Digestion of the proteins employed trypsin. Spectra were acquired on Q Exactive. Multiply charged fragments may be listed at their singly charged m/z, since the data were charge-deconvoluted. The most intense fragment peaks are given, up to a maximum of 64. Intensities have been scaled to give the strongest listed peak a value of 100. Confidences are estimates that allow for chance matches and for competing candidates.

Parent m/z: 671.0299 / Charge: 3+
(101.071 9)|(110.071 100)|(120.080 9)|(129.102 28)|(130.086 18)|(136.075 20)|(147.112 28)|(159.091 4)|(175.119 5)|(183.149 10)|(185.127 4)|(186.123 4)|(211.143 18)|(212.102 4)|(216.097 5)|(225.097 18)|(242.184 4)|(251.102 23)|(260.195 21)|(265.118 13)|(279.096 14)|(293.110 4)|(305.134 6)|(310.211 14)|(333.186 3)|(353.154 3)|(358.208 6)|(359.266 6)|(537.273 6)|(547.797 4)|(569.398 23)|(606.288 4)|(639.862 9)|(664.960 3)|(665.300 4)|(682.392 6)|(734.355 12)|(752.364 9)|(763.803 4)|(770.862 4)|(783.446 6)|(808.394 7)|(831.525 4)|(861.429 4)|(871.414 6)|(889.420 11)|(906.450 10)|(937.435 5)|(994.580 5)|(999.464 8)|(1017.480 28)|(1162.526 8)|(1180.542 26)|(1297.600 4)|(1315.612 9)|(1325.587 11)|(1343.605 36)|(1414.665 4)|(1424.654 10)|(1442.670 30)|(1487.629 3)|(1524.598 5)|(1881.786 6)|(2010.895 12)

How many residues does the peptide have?
Number of residues: 17.

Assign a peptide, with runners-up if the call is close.
HSQLASQHQYYVPLVLK (prob. 99%)

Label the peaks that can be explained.
H immonium (110.071) | b11 (1343.605) | b12 (1442.670) | b9 (1017.480) | y1-H2O (129.102) | y1 (147.112) | b10 (1180.542) | y5 (569.398) | y2 (260.195) | Y immonium (136.075) | b2 (225.097) | int PL (211.143) | y1-NH3 (130.086) | int VPL (310.211) | b7-H2O (734.355) | b11-H2O (1325.587) | b8 (889.420) | int PL-CO (183.149) | b12-H2O (1424.654) | a11 (1315.612) | b7 (752.364) | Q immonium (101.071) | b9-H2O (999.464) | b10-H2O (1162.526) | y3 (359.266) | b8-H2O (871.414) | b5 (537.273) | int SQ (216.097) | a8 (861.429) | y7 (831.525) | int LA (185.127) | y2-H2O (242.184) | b3 (353.154)

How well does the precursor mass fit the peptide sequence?
The calculated m/z comes out at 671.0302, for an error of -0.4 ppm.

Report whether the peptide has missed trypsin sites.
Zero.

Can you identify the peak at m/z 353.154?
Identity of m/z 353.154: b3 - the first 3 residues (HSQ), charge 1+.